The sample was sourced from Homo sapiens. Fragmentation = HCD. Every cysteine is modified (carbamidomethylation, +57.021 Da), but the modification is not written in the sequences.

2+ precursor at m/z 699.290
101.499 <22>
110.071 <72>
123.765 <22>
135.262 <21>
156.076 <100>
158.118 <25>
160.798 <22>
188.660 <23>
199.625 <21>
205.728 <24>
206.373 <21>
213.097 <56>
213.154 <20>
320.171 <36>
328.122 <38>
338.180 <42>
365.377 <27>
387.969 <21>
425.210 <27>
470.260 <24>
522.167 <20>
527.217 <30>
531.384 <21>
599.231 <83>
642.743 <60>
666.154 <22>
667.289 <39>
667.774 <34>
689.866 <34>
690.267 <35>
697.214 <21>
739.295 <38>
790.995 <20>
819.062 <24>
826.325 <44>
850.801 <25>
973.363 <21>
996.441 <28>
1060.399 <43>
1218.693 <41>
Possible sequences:
- LSHSM(+15.99)SPDAQDGH (confidence 99%)
Modified residues: oxidation on M5 | Elemental formula: C55H84N18O23S | Calculated monoisotopic mass: 1396.5677 Da | Cleavages seen: 10 of 12 | Protein's organism: Homo sapiens | Residues the ladder does not order: P7-D8, A9-Q10
Peak identities: y1 156.076, y11++ 599.231, H immonium 110.071, y12++ 642.743, y2 213.097, y8 826.325, y10 1060.399, b3 338.180, p-CH4SO++ 667.289, y7 739.295, y3 328.122, b3-H2O 320.171, y5 527.217, b4 425.210, y9 973.363